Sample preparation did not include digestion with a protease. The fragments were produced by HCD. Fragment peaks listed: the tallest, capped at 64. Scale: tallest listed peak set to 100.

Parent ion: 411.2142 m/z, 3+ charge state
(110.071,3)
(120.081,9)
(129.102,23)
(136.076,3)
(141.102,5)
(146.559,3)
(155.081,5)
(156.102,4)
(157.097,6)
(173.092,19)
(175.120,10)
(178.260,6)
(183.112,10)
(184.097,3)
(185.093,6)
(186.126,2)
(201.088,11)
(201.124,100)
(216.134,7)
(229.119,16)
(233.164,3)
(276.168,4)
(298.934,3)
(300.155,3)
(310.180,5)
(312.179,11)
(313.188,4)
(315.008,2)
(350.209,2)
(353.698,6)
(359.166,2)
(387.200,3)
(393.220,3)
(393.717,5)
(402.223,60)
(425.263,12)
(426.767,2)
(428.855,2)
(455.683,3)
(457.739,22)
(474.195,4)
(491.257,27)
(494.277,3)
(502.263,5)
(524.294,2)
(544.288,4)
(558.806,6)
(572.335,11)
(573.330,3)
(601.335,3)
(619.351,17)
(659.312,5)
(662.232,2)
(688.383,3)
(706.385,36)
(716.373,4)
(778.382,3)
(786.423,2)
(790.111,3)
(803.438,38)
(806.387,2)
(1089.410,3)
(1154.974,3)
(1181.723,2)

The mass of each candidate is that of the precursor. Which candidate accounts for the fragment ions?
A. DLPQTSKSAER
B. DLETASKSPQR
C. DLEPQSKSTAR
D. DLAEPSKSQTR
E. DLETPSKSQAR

Best fit: D
b and y ions that find a matching peak: 4 for A, 4 for B, 4 for C, 13 for D and 4 for E.

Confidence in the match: very high
Fragment matches: 157.097 is int. PS-28, 173.092 is int. AE-28, 175.120 is y1, 185.093 is int. PS, 201.088 is int. AE, 201.124 is a2, 216.134 is int. SK, 229.119 is b2, 276.168 is y2, 300.155 is b3, 310.180 is y5(2+), 313.188 is int. PSK, 353.698 is y6(2+), 387.200 is y3-17, 393.220 is y7-18(2+), 402.223 is y7(2+), 457.739 is y8-18(2+), 491.257 is y4, 502.263 is y9(2+), 558.806 is y10(2+), 619.351 is y5, 688.383 is y6-18, 706.385 is y6, 803.438 is y7